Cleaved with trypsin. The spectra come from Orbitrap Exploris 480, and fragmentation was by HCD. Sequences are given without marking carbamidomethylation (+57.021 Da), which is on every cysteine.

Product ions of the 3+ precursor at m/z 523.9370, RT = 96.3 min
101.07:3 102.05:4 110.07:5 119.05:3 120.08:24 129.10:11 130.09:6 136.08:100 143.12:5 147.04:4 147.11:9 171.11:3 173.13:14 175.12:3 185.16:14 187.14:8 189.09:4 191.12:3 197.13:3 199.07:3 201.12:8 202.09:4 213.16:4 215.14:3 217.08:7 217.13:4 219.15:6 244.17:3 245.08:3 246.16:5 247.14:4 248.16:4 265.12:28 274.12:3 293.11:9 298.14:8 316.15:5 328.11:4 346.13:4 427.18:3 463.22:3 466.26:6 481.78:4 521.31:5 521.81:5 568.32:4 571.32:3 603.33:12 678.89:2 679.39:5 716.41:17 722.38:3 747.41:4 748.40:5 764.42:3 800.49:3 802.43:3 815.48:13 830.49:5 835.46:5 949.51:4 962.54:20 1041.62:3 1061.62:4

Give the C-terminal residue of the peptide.
The residue is lysine (K).

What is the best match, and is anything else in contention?
YEDTVFVLHAFTK - 0.99

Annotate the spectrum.
147.11 [y1] | 248.16 [y2] | 466.26 [y4] | 603.33 [y5] | 716.41 [y6] | 815.48 [y7] | 962.54 [y8] | 481.78 [y8++] | 1061.62 [y9] | 293.11 [b2] | 129.10 [y1-H2O] | 130.09 [y1-NH3] | 265.12 [a2] | 173.13 [internal TV-CO] | 185.16 [internal VL-CO] | 189.09 [internal DT-CO] | 199.07 [internal DT-H2O] | 201.12 [internal TV] | 213.16 [internal VL] | 217.08 [internal DT] | 219.15 [internal VF-CO] | 245.08 [internal ED] | 247.14 [internal VF] | 298.14 [internal DTV-H2O] | 316.15 [internal DTV] | 328.11 [internal EDT-H2O] | 346.13 [internal EDT] | 463.22 [internal DTVF] | 102.05 [immonium E] | 110.07 [immonium H] | 120.08 [immonium F] | 136.08 [immonium Y]

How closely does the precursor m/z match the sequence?
Computed m/z 523.9364, giving +1.1 ppm error.